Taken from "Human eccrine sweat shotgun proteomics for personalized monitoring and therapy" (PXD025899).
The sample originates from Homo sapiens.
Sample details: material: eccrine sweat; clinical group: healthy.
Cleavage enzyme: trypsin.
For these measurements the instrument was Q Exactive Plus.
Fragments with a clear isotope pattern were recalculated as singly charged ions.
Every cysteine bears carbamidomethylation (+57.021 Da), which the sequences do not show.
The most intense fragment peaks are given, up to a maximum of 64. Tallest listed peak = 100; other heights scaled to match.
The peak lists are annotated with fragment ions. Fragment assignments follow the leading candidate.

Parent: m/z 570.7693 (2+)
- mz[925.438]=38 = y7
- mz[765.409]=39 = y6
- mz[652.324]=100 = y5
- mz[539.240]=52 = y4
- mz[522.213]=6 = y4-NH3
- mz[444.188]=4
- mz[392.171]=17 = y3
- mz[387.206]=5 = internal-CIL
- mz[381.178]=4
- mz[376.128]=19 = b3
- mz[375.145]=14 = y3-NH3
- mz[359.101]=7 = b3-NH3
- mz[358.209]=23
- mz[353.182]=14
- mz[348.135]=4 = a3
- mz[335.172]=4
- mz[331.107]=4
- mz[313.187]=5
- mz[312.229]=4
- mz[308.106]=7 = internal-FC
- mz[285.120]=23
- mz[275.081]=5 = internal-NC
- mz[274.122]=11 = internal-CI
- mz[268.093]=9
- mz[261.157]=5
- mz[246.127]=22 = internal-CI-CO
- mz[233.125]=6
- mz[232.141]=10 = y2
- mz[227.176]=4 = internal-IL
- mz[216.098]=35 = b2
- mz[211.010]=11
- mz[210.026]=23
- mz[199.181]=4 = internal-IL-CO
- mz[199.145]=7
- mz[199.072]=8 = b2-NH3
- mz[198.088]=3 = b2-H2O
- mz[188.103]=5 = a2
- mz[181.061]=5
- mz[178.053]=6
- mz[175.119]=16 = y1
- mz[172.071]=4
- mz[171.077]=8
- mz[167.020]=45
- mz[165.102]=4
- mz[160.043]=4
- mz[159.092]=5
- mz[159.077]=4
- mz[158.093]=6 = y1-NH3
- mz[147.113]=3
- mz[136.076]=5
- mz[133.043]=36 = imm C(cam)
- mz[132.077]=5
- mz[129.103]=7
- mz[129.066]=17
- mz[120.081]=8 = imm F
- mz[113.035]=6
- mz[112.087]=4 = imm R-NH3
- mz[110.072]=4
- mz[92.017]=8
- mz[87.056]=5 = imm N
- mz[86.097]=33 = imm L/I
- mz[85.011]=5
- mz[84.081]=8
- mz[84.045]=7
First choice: TNCILFCGR
Match confidence: high, 99%
Also possible: n/a
Molecular formula: C47H77N15O14S2 | Calculated mass: 1139.5216 Da | Mass error: +2.2 ppm | Cleavages seen: 7 of 8 | Source protein: Serpin B8 (SERPINB8, P50452) | Protein's organism: Homo sapiens | Order not fixed by the main ion series: T1-N2